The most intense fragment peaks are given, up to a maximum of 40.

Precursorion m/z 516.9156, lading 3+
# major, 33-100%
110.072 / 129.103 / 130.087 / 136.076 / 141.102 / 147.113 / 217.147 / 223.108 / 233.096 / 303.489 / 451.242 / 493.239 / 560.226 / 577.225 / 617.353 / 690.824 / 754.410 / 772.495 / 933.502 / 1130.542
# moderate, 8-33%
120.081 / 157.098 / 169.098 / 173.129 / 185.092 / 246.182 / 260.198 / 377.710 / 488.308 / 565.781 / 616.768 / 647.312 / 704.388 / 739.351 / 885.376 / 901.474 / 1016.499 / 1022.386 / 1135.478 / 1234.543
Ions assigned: 147.11: y1 | 690.82: y11^2 | 130.09: y1-NH3 | 141.10: a2 | 129.10: y1-H2O | 754.41: y6 | 1130.54: y9 | 493.24: y12^3 | 136.08: immonium Y | 577.23: internal-PSYND | 451.24: y7^2 | 110.07: immonium H | 617.35: y5 | 647.31: y10^2 | 120.08: immonium F | 157.10: internal-PS-CO | 169.10: b2 | 246.18: y2 | 565.78: y9^2 | 1016.50: y8 | 901.47: y7 | 377.71: y6^2 | 185.09: internal-PS | 739.35: y12^2 | 488.31: y4
Candidates:
1. APSYNDFHEELVK, 99%
Molecular formula: C70H101N17O23
Calculated monoisotopic mass: 1547.7256 Da
Precursor mass error: -0.4 ppm
Matched intensity: 64%
Source protein: Asparagine synthetase [glutamine-hydrolyzing] (AsnS, Q7KTW9)
Precursor neutral mass: 1547.725 Da

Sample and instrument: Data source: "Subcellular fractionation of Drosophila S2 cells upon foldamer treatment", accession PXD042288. Species of origin: Drosophila melanogaster. Sample conditions: material: cultured cells; medium: Schneider's Drosophila medium; time: 48 h. Protein digestion was performed with trypsin. Fragmentation: HCD; instrument: Q Exactive HF.